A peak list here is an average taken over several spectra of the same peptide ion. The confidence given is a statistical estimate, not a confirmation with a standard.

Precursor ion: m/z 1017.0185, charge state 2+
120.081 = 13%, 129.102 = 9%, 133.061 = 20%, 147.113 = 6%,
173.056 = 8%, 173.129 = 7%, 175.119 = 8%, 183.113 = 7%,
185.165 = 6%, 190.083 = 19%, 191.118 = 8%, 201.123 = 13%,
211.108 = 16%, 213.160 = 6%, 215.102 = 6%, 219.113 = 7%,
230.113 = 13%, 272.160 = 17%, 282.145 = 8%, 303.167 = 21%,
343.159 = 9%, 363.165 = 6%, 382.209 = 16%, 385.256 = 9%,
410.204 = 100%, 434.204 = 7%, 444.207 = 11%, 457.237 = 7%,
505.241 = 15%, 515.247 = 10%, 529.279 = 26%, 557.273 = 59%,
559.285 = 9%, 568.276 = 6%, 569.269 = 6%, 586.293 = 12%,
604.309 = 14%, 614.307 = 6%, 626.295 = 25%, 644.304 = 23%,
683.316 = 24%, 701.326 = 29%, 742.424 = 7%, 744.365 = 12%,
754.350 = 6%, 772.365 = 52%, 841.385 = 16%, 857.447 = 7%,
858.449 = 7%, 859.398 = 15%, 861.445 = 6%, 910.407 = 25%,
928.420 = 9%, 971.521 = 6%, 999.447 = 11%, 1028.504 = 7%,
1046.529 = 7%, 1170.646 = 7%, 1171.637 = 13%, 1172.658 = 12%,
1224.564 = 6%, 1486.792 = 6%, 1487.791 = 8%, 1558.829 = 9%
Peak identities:
| m/z | ion |
|---|---|
| 133.061 | y1 +N |
| 190.083 | y2 +G |
| 303.167 | y3 +I |
| 219.113 | b2 +AF |
| 434.204 | b4 +SQ |
| 505.241 | b5 +A |
| 604.309 | b6 +V |
| 861.445 | b9 +SGL |
| 1046.529 | b11 +NA |
| 173.056 | y2-NH3 |
| 586.293 | b6-H2O |
| 191.118 | a2 |
| 120.081 | immonium F |
Top candidate: AFSQAVSGLNAAATNLDVIGN
How sure: 0.99
Monoisotopic mass: 2032.0225 Da
Backbone bonds with an ion: 9 of 20
From protein: Flagellar hook protein FlgE (flgE, P75937)
Residues: 2-22

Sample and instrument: The sample material stems from Escherichia coli. The method of fragmentation was HCD.